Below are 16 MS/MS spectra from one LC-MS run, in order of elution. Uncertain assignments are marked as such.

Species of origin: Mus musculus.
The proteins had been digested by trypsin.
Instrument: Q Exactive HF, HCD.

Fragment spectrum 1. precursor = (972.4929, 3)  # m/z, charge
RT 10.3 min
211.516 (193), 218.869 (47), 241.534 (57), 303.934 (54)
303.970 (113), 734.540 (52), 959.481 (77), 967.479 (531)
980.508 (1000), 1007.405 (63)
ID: unknown

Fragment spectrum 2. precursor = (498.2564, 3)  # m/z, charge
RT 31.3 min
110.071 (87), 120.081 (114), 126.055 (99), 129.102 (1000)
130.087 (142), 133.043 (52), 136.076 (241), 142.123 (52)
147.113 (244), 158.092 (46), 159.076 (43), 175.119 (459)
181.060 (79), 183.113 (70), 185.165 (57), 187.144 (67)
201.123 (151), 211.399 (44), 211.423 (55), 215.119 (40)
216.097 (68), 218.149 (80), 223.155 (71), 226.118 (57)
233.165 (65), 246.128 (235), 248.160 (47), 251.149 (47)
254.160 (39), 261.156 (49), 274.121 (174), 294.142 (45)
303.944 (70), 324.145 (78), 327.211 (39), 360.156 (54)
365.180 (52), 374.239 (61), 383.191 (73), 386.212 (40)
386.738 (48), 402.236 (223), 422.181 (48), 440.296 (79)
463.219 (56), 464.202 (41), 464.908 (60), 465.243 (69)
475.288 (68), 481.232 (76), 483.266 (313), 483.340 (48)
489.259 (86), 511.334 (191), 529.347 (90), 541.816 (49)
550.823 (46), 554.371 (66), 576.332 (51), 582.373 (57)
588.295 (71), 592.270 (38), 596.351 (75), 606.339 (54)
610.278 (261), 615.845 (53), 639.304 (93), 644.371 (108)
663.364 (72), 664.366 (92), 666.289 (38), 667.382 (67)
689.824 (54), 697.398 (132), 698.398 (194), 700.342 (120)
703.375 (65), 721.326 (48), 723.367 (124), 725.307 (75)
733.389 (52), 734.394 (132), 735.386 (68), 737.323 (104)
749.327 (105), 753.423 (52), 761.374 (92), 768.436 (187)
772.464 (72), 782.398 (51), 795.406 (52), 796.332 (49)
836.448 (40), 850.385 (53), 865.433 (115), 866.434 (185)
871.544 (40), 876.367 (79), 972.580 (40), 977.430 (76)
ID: N[+0.9840]M[+15.9949]EQTVKDLQLR at M+1
Certainty: 0.70
Alternative assignments: something else (0.30)
Annotation: y1 = 175.119, y4 = 529.347, y5 = 644.371, y6 = 772.464, y6++ = 386.738, y7 = 871.544, y8 = 972.580, y9++ = 550.823, y1-NH3 = 158.092, y4-H2O = 511.334, y9-H2O++ = 541.816, y10-H2O++ = 606.339

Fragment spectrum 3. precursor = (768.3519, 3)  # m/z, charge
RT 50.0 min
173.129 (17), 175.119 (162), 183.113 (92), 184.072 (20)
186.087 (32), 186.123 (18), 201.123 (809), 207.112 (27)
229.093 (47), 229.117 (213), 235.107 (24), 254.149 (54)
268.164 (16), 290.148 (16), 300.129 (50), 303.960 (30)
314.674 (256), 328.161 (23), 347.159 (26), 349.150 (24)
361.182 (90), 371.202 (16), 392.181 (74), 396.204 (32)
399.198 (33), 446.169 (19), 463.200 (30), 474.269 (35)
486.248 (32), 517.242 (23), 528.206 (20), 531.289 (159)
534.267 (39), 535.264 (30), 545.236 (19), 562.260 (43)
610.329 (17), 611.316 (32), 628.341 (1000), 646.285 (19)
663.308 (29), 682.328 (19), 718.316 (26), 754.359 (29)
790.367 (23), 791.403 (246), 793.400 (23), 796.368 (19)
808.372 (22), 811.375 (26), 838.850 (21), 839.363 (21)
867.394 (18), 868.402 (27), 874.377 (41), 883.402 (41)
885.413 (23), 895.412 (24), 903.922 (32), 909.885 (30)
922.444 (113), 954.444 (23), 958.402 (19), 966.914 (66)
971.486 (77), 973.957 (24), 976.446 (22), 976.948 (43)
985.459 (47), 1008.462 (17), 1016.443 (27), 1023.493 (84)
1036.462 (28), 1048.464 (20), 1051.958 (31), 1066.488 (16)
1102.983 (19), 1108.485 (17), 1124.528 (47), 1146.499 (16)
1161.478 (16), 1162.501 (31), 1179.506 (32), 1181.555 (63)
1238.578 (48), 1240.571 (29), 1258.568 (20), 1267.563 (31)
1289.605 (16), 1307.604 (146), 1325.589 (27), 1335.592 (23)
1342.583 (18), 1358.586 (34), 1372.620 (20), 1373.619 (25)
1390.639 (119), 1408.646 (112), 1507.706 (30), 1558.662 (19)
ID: VTAVNAAGNSEPSEASNFISC[+57.0215]R + a sodium ion in place of a proton (+21.982 Da) (site open)
Certainty: 0.90
Alternative assignments: none in contention
Annotation: y1 = 175.119, y4 = 535.264, y5 = 682.328, y6 = 796.368, y7 = 883.402, y8 = 954.444, y11 = 1267.563, y15++ = 838.850, y16++ = 874.377, y17++ = 909.885, y18++ = 966.914, y19++ = 1016.443, y20++ = 1051.958, b2 = 201.123, b11 = 1036.462, y18-NH3++ = 958.402, b2-H2O = 183.113, b3-H2O = 254.149, b10-NH3 = 868.402, a2 = 173.129, a11 = 1008.462, int. SNF = 349.150

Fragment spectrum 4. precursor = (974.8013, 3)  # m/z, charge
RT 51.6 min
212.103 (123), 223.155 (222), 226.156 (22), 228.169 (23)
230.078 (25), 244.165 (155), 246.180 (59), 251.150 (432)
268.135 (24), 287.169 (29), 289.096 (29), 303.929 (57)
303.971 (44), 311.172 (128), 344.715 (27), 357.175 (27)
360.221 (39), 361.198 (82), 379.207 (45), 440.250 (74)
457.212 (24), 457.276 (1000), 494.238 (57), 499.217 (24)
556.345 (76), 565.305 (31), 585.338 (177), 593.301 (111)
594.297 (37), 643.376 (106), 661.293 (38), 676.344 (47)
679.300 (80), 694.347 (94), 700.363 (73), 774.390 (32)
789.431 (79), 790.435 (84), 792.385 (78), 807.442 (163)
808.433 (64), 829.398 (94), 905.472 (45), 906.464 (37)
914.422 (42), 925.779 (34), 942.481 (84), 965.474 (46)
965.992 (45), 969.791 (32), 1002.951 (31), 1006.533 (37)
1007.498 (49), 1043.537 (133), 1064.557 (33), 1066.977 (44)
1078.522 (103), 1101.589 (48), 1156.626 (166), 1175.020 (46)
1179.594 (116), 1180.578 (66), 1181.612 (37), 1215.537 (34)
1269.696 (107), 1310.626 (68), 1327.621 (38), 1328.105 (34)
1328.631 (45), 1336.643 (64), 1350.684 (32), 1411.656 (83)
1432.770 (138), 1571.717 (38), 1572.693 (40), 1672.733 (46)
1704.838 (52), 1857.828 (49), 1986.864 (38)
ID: HLQDVTLKEGQTC[+57.0215]TMTC[+57.0215]QFSVPNVK at M+1
Certainty: 0.85
Alternative assignments: something else (0.15)
Calculated monoisotopic mass: 2920.3881 Da
Explained intensity: 60%
Bond coverage: 20 of 24
Order not fixed by the main ion series: H1-L2, G10-Q11, C17-Q18, V24-K25
Annotation: y2 = 246.180, y3 = 360.221, y4 = 457.276, y5 = 556.345, y6 = 643.376, y7 = 790.435, y9 = 1078.522, y10 = 1179.594, y11 = 1310.626, y12 = 1411.656, y13 = 1571.717, y14 = 1672.733, y16 = 1857.828, y17 = 1986.864, b2 = 251.150, b3 = 379.207, b4 = 494.238, b5 = 593.301, b6 = 694.347, b7 = 807.442, b9 = 1064.557, b12 = 1350.684, y2-H2O = 228.169, y4-NH3 = 440.250, y23-NH3++ = 1327.621, b3-H2O = 361.198, b6-H2O = 676.344, b7-H2O = 789.431, b20-NH3++ = 1175.020, a2 = 223.155, a5 = 565.305, int. PN = 212.103, int. C[+57.0215]Q = 289.096, int. VPN = 311.172, int. LQD = 357.175

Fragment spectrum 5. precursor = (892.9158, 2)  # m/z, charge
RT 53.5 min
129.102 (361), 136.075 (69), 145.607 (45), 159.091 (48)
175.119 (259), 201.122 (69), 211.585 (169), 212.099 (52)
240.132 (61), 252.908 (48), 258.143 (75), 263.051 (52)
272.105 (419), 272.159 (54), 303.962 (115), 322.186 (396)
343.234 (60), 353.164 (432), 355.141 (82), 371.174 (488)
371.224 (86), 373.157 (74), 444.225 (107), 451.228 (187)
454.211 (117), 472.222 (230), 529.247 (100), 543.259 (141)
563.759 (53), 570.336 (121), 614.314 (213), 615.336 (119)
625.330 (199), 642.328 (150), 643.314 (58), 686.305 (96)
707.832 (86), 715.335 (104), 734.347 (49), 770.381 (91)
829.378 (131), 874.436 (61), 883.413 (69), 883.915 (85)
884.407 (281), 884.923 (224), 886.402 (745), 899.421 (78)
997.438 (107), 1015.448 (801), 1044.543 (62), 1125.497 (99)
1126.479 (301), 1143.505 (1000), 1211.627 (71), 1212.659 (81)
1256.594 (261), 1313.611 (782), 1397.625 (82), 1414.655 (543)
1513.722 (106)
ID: C[+39.9949]KVTGLQEGNTYEFR
Certainty: 0.75
Alternative assignments: something else (0.25)
Annotation: y1 = 175.119, y2 = 322.186, y3 = 451.228, y5 = 715.335, y6 = 829.378, y7 = 886.402, y8 = 1015.448, y9 = 1143.505, y10 = 1256.594, y11 = 1313.611, y12 = 1414.655, y12++ = 707.832, y13 = 1513.722, b2 = 272.105, b3 = 371.174, b4 = 472.222, b5 = 529.247, b6 = 642.328, b7 = 770.381, b8 = 899.421, y8-H2O = 997.438, y9-H2O = 1125.497, y9-NH3 = 1126.479, y12-NH3 = 1397.625, b3-H2O = 353.164, b4-H2O = 454.211, a4 = 444.225, precursor-H2O++ = 883.915, precursor-NH3++ = 884.407, int. VT = 201.122, int. VTG-H2O = 240.132, int. VTG = 258.143, int. TGL = 272.159, Imm-Y = 136.075

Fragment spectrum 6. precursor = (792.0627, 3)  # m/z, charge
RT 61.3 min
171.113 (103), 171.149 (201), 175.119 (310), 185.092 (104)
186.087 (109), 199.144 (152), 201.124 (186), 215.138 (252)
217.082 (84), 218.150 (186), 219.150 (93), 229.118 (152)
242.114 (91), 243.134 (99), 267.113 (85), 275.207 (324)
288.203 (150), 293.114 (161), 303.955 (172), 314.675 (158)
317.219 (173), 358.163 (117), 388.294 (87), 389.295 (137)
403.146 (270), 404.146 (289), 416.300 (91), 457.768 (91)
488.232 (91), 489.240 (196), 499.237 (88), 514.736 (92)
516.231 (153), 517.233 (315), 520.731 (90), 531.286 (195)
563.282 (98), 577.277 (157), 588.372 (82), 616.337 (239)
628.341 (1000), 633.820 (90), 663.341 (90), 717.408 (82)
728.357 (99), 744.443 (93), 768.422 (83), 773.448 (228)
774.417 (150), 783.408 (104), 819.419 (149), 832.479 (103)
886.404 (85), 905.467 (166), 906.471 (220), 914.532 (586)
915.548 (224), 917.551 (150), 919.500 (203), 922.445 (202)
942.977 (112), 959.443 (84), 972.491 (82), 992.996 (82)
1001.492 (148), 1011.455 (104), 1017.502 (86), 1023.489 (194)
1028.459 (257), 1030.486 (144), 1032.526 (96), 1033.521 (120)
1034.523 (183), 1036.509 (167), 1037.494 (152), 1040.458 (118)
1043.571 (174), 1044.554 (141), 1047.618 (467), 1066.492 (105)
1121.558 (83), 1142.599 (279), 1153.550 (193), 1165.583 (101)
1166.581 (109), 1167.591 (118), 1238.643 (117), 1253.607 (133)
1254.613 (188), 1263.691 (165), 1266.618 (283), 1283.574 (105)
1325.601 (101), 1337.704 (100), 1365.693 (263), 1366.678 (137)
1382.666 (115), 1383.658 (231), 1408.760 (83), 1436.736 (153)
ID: QAEGLSENGAAMAVEPTQIQLSK at M+2
Certainty: 0.60
Alternative assignments: something else (0.40)
Annotation: y5 = 588.372, y8 = 914.532, y8++ = 457.768, y9 = 1043.571, b11 = 1028.459

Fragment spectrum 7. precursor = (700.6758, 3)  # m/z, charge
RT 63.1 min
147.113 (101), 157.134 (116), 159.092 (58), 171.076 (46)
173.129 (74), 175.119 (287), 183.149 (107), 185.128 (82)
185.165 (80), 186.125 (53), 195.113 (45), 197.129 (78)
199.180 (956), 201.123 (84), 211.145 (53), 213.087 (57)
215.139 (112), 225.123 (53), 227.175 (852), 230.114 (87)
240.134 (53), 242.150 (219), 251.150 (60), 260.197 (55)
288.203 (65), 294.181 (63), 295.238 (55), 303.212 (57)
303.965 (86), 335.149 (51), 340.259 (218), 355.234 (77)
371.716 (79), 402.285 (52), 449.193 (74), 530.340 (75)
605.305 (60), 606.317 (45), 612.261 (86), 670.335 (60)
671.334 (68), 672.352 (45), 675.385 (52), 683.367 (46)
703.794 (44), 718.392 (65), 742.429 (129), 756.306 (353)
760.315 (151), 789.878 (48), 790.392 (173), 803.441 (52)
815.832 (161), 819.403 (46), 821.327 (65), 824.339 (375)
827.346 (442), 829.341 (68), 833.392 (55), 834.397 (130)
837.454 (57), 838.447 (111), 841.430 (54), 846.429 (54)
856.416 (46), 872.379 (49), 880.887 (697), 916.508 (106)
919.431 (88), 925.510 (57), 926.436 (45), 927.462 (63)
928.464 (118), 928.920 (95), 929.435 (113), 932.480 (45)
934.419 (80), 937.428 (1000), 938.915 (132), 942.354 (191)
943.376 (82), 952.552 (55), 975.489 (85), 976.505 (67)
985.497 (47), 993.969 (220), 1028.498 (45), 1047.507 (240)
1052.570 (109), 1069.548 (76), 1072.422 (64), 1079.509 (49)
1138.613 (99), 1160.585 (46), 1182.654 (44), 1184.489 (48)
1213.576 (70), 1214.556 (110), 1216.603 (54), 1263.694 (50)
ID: no peptide assigned

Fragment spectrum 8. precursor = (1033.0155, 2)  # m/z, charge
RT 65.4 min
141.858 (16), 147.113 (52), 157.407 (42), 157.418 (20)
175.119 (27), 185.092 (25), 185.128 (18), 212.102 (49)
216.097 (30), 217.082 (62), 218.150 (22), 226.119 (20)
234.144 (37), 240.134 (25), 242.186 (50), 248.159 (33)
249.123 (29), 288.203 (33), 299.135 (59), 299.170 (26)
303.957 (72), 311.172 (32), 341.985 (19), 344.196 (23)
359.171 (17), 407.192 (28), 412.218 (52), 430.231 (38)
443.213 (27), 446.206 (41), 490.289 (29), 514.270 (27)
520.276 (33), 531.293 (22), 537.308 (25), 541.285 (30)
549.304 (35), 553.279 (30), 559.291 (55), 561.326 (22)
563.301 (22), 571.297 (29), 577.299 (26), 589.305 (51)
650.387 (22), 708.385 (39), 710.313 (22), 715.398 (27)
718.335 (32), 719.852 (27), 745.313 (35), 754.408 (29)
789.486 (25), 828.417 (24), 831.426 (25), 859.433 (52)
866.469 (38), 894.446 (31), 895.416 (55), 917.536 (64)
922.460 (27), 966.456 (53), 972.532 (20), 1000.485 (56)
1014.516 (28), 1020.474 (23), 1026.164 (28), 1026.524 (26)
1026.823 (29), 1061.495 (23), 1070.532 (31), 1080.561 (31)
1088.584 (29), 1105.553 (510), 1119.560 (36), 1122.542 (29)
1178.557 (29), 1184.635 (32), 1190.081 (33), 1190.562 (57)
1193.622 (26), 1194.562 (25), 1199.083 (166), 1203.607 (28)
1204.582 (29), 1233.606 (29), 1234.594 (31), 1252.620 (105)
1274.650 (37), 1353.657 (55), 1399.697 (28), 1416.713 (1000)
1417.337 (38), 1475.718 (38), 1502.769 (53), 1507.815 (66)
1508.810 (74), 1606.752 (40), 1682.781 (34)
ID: SELKMEIDDLSSNAEAIAK at M+1
Certainty: 0.50
Alternative assignments: something else (0.50)
Annotation: y1 = 147.113, y2 = 218.150, y12 = 1233.606, y14 = 1475.718, y15 = 1606.752, b2 = 217.082, b5 = 589.305, b6 = 718.335, b7 = 831.426, b9 = 1061.495, y16-NH3++ = 859.433, b5-H2O = 571.297

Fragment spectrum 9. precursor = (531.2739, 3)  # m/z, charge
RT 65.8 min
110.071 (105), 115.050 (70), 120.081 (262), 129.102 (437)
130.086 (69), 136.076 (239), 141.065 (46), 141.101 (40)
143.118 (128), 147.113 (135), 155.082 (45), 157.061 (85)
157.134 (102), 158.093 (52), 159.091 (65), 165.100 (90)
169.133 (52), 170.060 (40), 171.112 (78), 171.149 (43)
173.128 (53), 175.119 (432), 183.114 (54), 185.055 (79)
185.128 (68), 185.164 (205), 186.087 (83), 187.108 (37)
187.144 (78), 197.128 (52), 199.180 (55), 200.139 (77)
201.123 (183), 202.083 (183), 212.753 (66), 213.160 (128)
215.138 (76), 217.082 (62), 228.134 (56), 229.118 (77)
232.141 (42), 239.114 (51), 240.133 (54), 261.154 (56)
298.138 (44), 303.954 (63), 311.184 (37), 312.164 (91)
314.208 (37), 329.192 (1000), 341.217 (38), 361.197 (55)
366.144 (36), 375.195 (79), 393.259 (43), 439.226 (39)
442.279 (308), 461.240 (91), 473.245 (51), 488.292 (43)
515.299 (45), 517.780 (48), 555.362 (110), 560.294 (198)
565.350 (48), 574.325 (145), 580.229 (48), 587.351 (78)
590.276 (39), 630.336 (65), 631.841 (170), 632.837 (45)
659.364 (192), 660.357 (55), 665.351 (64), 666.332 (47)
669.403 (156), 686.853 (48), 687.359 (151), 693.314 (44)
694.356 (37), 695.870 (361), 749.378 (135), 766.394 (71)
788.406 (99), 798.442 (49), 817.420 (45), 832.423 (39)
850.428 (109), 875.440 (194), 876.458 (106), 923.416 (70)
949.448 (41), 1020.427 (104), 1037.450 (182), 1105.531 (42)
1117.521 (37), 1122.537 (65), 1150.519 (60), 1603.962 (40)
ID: SNQDLITENLLPGR plus a sodium ion in place of a proton (+21.982 Da), site not determined
Certainty: 0.90
Alternative assignments: none in contention
Annotation: y1 = 175.119, y2 = 232.141, y3 = 329.192, y3++ = 165.100, y4 = 442.279, y5 = 555.362, y6 = 669.403, y8++ = 461.240, y9++ = 517.780, y10++ = 574.325, y11++ = 631.841, y12++ = 695.870, b2 = 202.083, b8 = 923.416, b9 = 1037.450, y1-NH3 = 158.093, y3-H2O = 311.184, y3-NH3 = 312.164, y12-NH3++ = 687.359, b2-NH3 = 185.055, b9-NH3 = 1020.427, int. NLL = 341.217

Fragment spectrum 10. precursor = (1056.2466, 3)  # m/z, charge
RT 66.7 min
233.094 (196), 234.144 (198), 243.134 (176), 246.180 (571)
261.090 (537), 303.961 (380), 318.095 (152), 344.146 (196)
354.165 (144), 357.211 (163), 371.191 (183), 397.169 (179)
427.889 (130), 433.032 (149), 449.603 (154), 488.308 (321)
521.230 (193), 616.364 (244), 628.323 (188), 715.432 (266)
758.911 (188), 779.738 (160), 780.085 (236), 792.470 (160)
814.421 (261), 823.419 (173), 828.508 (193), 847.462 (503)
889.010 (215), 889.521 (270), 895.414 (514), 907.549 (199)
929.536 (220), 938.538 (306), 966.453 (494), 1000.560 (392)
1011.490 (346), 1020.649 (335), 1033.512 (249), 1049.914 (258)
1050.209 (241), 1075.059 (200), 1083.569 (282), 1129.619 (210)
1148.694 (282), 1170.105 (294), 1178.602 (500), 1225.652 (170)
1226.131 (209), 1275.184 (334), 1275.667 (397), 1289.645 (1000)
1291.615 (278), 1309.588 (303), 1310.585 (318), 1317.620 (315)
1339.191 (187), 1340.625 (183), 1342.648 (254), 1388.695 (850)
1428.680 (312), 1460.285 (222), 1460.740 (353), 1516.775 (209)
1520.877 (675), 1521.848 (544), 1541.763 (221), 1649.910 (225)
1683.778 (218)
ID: MKPRPIAILQGLSDQKVC[+57.0215]EGDIVQLEVK at M+2
Certainty: 0.99
Alternative assignments: none in contention
Calculated monoisotopic mass: 3163.7097 Da
Explained intensity: 43%
Bond coverage: 14 of 27
Order not fixed by the main ion series: M1-I8, G11-D14, G20-D21, L25-E26, V27-K28
Annotation: y2 = 246.180, y4 = 488.308, y5 = 616.364, y6 = 715.432, y7 = 828.508, y9 = 1000.560, y10 = 1129.619, y11 = 1289.645, y12 = 1388.695, y13 = 1516.775, y13++ = 758.911, b8 = 907.549, b9 = 1020.649, b10 = 1148.694, b14 = 1520.877, b16++ = 889.010, b17++ = 938.538, b22++ = 1225.652, b23++ = 1275.184, b24++ = 1339.191, b26++ = 1460.285, y3-H2O = 357.211, y14-NH3++ = 814.421, b17-H2O++ = 929.536, precursor-NH3+++ = 1049.914, int. LE = 243.134, int. QLE = 371.191

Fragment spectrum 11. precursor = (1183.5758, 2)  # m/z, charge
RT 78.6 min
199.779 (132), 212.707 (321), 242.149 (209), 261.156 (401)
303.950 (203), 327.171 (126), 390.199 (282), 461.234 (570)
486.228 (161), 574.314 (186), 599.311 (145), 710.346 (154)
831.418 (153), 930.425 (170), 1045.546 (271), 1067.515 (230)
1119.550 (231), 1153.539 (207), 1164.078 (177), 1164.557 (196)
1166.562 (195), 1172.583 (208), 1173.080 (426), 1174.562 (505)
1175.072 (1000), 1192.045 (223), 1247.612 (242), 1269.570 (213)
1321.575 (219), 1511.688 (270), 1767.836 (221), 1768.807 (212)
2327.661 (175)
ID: ENKNLQQEISDLTEQIAEGGK + a sodium ion in place of a proton (+21.982 Da) (site open)
Certainty: 0.40
Alternative assignments: something else (0.60)
Annotation: y3 = 261.156, y4 = 390.199, y5 = 461.234, y6 = 574.314, y8 = 831.418, y10 = 1045.546, y12 = 1247.612, y16 = 1767.836, b4 = 486.228, b5 = 599.311, b9 = 1119.550, b11 = 1321.575, b6-NH3 = 710.346, precursor-H2O++ = 1174.562, precursor-NH3++ = 1175.072, int. LQ = 242.149

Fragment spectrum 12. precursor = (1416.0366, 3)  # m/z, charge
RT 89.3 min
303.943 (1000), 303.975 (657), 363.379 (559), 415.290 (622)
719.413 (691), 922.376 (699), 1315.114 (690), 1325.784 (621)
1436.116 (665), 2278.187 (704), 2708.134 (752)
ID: ILENWLKVKFTGDDSM[+15.9949]VGDIGDN[+0.9840]AGDIQTLSVFNTLSSK at M+1
Certainty: 0.15
Alternative assignments: ILENWLKVKFTGDDSM[+15.9949]VGDIGDNAGDIQTLSVFN[+0.9840]TLSSK at M+1 (0.15); ILEN[+0.9840]WLKVKFTGDDSM[+15.9949]VGDIGDNAGDIQTLSVFNTLSSK at M+1 (0.15); ILENWLKVKFTGDDSM[+15.9949]VGDIGDNAGDIQTLSVFNTLSSK at M+2 (0.10); something else (0.45)
A deamidated peptide is hard to tell from a heavier isotope of the unmodified one.
Annotation under the best match: y13++ = 719.413, b20 = 2278.187

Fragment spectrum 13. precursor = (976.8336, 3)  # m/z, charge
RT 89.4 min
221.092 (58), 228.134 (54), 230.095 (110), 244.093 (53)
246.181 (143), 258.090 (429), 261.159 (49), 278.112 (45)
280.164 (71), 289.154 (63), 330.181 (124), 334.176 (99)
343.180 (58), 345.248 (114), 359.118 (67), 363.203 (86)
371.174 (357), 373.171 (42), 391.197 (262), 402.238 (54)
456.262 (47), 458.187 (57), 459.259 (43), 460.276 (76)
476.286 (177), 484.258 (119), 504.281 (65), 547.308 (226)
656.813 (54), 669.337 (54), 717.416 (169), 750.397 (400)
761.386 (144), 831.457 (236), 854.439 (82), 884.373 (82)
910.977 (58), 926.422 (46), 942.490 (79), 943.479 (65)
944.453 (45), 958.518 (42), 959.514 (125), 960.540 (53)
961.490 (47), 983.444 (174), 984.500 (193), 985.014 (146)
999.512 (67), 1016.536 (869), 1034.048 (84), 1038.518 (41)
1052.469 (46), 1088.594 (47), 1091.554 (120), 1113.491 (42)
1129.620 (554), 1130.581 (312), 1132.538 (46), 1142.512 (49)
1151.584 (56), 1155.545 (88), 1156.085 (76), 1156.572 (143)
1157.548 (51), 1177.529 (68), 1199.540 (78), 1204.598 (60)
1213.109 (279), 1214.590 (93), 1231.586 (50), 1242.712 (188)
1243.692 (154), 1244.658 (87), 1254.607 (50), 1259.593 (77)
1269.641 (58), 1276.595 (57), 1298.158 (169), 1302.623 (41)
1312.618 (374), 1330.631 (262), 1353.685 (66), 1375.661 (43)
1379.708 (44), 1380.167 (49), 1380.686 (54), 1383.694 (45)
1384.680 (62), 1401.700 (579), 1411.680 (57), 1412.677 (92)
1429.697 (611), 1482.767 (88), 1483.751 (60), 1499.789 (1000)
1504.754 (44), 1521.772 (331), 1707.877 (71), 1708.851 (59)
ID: unassigned

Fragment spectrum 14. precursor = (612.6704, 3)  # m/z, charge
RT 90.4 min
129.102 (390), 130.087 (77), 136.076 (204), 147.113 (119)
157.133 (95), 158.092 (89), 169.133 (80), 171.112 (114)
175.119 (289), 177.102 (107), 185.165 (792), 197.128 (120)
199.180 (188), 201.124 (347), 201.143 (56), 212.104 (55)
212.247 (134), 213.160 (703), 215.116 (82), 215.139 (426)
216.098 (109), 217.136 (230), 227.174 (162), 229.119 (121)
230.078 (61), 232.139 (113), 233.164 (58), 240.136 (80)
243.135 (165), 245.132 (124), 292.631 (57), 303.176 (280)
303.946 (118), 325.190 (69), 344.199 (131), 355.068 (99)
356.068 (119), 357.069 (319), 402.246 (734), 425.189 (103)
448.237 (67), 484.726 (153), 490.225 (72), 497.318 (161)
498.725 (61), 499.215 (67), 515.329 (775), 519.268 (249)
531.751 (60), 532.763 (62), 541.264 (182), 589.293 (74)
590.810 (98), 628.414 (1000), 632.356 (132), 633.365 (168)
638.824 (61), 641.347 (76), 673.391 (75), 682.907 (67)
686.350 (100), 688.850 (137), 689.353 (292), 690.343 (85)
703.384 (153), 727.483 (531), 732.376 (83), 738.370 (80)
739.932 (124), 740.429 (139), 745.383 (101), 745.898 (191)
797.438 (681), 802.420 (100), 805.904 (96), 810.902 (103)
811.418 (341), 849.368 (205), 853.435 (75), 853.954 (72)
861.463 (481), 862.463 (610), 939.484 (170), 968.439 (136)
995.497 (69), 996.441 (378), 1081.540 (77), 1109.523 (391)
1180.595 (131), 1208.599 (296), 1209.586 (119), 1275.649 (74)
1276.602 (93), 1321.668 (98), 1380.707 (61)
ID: no reliable match

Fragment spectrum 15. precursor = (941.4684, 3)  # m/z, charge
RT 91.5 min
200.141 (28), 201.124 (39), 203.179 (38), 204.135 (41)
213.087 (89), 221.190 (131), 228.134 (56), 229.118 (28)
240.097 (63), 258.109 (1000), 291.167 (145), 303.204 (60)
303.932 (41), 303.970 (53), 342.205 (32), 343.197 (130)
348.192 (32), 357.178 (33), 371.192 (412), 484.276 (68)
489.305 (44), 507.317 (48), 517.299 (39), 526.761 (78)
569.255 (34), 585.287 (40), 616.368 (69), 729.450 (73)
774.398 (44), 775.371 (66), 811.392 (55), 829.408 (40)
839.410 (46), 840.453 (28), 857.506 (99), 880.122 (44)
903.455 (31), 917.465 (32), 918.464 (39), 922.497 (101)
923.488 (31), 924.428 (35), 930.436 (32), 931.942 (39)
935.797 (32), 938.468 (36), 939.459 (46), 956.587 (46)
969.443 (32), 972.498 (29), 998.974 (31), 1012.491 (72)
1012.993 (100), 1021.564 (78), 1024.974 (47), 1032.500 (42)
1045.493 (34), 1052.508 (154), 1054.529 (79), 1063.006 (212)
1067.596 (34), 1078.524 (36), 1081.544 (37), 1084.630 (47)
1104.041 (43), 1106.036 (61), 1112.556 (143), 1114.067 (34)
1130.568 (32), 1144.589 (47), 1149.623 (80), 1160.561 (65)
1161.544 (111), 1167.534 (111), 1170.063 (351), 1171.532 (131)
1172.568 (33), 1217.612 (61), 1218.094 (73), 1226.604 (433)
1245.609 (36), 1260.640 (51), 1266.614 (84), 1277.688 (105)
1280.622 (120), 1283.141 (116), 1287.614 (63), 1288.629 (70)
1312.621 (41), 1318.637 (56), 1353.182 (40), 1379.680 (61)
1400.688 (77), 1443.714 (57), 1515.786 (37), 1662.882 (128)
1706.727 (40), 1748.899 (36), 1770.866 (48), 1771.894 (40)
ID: no peptide assigned

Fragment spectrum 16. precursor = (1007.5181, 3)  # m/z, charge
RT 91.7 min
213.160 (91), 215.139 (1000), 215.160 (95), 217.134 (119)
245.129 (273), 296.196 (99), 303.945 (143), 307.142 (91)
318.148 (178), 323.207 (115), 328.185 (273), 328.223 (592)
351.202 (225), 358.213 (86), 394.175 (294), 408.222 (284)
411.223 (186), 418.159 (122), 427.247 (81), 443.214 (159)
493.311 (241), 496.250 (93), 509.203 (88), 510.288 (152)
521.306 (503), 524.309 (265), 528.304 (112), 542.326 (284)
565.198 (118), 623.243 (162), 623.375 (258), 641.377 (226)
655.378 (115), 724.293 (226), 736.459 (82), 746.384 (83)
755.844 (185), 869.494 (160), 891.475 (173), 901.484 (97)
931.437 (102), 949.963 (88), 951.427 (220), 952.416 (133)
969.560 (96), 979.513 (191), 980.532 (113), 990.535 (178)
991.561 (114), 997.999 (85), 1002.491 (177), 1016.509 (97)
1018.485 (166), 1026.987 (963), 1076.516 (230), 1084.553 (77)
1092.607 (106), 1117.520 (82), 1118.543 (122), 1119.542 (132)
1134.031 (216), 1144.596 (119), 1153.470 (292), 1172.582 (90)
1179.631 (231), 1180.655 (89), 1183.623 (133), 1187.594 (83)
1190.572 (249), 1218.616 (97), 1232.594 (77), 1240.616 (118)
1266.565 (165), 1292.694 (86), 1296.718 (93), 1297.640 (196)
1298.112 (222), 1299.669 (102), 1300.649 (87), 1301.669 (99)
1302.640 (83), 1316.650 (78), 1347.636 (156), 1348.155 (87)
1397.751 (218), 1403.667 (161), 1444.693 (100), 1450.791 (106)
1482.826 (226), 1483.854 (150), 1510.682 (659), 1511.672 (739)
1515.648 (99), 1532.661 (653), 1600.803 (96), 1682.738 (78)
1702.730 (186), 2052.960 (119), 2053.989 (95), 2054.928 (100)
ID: no confident match